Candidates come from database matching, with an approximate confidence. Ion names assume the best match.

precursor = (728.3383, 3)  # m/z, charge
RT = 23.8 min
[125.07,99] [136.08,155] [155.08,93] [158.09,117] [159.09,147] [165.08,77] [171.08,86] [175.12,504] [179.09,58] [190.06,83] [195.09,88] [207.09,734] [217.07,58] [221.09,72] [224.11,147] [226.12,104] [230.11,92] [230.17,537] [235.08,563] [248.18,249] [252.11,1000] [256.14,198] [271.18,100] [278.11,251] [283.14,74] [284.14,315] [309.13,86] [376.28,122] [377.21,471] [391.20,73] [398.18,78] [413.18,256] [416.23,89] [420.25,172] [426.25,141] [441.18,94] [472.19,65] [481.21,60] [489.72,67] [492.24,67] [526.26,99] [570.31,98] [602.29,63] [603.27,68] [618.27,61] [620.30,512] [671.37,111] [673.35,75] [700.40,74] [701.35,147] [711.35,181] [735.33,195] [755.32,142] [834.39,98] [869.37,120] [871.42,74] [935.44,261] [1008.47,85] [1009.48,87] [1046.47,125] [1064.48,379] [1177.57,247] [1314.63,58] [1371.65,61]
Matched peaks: 136.08 is immonium Y; 158.09 is y1-NH3; 159.09 is immonium W; 175.12 is y1; 195.09 is int GH; 224.11 is a2; 235.08 is b2-NH3; 252.11 is b2; 256.14 is int PW-CO; 278.11 is int YN; 284.14 is int PW; 309.13 is int NGH; 377.21 is y3; 398.18 is int NPW; 472.19 is int YNGH; 492.24 is y4; 602.29 is y5-H2O; 603.27 is y5-NH3; 618.27 is int PWYNG; 620.30 is y5; 735.33 is y6; 755.32 is int PWYNGH; 834.39 is y7; 869.37 is b7; 935.44 is y8; 1046.47 is y9-H2O; 1064.48 is y9; 1177.57 is y10; 1314.63 is y11; 1371.65 is y12
Candidates: {"HNPWYNGHIETVDQDTTR": "99%"}
PTMs: none
Molecular formula: C94H135N29O32
Theoretical neutral mass: 2181.9828 Da
Error: +4.7 ppm
Matched intensity: 59%
Protein: Hemocyanin type 1 (A0A7R6RYX0)
Residues: 973-990
Residues the ladder does not order: H1-N2, P3-N6

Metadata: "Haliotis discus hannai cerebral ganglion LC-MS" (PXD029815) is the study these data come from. The sample was sourced from Haliotis discus hannai. Proteolysis: trypsin. The spectra come from LTQ FT, and fragmentation was by HCD.